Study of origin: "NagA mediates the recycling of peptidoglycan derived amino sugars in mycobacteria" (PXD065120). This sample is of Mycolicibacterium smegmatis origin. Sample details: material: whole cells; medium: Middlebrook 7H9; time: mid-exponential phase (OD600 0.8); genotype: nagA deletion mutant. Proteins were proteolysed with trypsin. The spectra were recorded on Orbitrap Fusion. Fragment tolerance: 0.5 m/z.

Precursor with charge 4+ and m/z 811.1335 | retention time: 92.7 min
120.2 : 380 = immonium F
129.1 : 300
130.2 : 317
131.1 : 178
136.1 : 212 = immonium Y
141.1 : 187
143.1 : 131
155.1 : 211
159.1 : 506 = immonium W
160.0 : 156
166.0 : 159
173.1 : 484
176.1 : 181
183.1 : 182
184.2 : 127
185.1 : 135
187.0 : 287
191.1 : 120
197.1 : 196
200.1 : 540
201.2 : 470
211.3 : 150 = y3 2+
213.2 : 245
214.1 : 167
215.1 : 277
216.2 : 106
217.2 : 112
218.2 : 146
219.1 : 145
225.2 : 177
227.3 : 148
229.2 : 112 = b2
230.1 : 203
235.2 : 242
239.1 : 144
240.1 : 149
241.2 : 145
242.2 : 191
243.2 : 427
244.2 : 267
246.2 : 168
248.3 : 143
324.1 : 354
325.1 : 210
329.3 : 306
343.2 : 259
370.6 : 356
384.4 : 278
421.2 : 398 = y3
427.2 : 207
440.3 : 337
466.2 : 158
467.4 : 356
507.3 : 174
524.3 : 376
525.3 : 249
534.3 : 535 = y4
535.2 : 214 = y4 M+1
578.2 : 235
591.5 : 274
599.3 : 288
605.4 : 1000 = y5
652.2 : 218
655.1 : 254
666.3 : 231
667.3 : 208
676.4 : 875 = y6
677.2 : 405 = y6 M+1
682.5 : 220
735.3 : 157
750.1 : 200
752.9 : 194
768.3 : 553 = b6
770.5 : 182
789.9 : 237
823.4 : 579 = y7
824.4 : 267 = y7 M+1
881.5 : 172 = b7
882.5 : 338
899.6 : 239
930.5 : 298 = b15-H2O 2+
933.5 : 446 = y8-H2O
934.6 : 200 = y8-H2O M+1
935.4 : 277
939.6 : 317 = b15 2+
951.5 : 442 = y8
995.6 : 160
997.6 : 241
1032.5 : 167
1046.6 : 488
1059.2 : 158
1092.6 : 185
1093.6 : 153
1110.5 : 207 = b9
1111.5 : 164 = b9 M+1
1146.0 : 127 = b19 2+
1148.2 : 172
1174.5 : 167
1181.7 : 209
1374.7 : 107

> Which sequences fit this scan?
IDWHTDLNDPHVRDYINGEQFAALMDR (99%)

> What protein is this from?
Sulfurtransferase (MSMEG_1809, A0QTE3), residues 58 to 84.